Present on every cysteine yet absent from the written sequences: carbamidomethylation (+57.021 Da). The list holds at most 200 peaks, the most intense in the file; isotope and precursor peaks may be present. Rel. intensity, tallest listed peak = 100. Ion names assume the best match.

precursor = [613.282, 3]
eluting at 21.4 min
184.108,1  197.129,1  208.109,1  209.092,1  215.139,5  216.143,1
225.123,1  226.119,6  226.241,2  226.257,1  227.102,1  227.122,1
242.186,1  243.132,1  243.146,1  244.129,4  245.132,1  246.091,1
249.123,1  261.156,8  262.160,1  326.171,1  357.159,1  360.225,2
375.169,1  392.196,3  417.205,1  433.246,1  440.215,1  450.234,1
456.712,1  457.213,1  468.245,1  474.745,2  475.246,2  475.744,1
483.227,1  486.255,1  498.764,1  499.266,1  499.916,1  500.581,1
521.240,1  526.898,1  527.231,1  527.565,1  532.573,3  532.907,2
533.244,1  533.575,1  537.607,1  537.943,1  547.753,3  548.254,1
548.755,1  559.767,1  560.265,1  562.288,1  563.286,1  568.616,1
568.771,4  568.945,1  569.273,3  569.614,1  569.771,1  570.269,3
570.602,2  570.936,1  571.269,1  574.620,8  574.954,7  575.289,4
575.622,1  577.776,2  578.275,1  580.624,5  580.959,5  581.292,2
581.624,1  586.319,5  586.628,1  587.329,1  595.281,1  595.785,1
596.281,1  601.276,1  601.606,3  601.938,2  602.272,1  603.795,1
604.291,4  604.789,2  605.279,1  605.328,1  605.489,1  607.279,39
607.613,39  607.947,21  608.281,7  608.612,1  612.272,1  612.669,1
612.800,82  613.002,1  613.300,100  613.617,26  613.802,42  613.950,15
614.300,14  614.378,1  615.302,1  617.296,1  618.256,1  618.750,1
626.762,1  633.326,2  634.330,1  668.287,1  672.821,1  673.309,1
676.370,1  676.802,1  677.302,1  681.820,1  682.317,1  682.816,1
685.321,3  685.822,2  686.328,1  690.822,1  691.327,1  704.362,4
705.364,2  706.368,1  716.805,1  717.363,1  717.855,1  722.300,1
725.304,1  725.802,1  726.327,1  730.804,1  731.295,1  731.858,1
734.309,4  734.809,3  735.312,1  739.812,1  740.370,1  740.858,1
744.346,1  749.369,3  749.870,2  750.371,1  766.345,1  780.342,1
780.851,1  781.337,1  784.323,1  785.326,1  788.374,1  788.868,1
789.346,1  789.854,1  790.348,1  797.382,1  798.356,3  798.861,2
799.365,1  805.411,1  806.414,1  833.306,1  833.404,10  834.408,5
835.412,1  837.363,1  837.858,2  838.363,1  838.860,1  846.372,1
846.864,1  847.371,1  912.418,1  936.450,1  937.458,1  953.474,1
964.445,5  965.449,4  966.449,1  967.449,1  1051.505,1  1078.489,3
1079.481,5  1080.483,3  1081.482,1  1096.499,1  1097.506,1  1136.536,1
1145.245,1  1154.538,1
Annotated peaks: 209.092 = int. PE-H2O, 215.139 = a2, 216.143 = a2 iso1, 225.123 = b2-H2O, 227.102 = int. PE, 242.186 = int. LK, 243.132 = b2, 243.146 = y2-H2O, 244.129 = y2-NH3, 245.132 = y2-NH3 iso1, 261.156 = y2, 262.160 = y2 iso1, 326.171 = int. PEV, 360.225 = y3, 440.215 = int. PEVN, 468.245 = b4-H2O, 486.255 = b4, 498.764 = y9-H3PO4++, 499.266 = y9-H3PO4++ iso1, 532.573 = y13+++, 532.907 = y13+++ iso1, 533.244 = y13+++ iso2, 533.575 = y13+++ iso3, 547.753 = y9++, 548.254 = y9++ iso1, 548.755 = y9++ iso2, 570.269 = y14+++, 570.602 = y14+++ iso1, 570.936 = y14+++ iso2, 571.269 = y14+++ iso3, 577.776 = b10-H3PO4++, 578.275 = b10-H3PO4++ iso1, 580.624 = precursor-H3PO4+++, 580.959 = precursor-H3PO4+++ iso1, 581.292 = precursor-H3PO4+++ iso2, 581.624 = precursor-H3PO4+++ iso3, 586.319 = y5, 607.279 = precursor-H2O+++, 607.613 = precursor-H2O+++ iso1, 607.947 = precursor-H2O+++ iso2, 608.281 = precursor-H2O+++ iso3, 618.256 = b10-NH3++, 626.762 = b10++, 668.287 = y11-NH3++, 676.802 = y11++, 677.302 = y11++ iso1, 685.321 = y12-H3PO4++, 685.822 = y12-H3PO4++ iso1, 686.328 = y12-H3PO4++ iso2, 690.822 = b12-H3PO4++, 691.327 = b12-H3PO4++ iso1, 725.304 = y12-H2O++, 725.802 = y12-NH3++, 726.327 = b6-H2O, 730.804 = b12-H2O++, 731.295 = b12-NH3++, 734.309 = y12++, 734.809 = y12++ iso1, 735.312 = y12++ iso2, 739.812 = b12++, 744.346 = b6, 749.369 = y13-H3PO4++, 749.870 = y13-H3PO4++ iso1, 750.371 = y13-H3PO4++ iso2, 780.342 = b13-H2O++, 789.346 = b13++, 789.854 = b13++ iso1, 798.356 = y13++, 798.861 = y13++ iso1, 799.365 = y13++ iso2, 837.363 = b14-H2O++, 837.858 = b14-NH3++, 838.363 = b14-NH3++ iso1, 838.860 = b14-NH3++ iso2, 846.372 = b14++, 953.474 = b8-H2O, 1154.538 = b10-H3PO4
Sequences that fit:
  ELKDEEARNS(+79.97)PEVNK, probability 0.99
Mods: phosphorylation on S10
Molecular formula: C72H121N22O32P
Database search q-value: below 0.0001

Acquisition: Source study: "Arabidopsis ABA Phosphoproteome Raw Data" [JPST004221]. organism=Arabidopsis thaliana. The sample: strain: Col-0; genotype: wild type; material: shoot; treatment: abscisic acid (ABA); dose: 50 µM; time: 90 min; extract: phosphopeptide enrichment (HAMMOC). Digestion: trypsin. Instrument: Q Exactive (fragmentation by HCD).